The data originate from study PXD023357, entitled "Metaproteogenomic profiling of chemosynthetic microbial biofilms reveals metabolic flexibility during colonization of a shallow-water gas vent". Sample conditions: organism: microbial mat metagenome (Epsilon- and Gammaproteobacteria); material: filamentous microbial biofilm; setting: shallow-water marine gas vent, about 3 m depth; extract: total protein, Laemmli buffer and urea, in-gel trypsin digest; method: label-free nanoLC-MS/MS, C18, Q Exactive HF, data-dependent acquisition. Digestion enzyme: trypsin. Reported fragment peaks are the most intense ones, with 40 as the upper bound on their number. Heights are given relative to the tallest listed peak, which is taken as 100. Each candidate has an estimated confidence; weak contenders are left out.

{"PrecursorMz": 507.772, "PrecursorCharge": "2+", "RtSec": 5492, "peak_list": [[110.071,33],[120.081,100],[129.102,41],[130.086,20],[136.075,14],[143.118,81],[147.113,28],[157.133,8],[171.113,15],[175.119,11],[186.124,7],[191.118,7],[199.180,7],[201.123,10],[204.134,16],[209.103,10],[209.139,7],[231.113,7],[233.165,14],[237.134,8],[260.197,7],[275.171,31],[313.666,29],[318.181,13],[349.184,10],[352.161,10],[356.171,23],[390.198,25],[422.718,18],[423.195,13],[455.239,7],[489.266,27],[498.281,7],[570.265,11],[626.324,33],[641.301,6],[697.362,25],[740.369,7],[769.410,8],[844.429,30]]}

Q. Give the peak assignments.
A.
y1 147.113
y2 204.134
y3 275.171
y4 390.198
y5 489.266
y6 626.324
y6++ 313.666
y7 697.362
y7++ 349.184
y8 844.429
y8++ 422.718
b2 171.113
b3 318.181
b7 740.369
y1-H2O 129.102
y1-NH3 130.086
y2-H2O 186.124
a2 143.118
int AH 209.103
int HV-CO 209.139
int HV 237.134
int HVD 352.161
int FAH 356.171
int AHVD 423.195
int FAHV 455.239
Imm-H 110.071
Imm-F 120.081

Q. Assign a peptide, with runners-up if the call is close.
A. GIFAHVDAGK (0.99)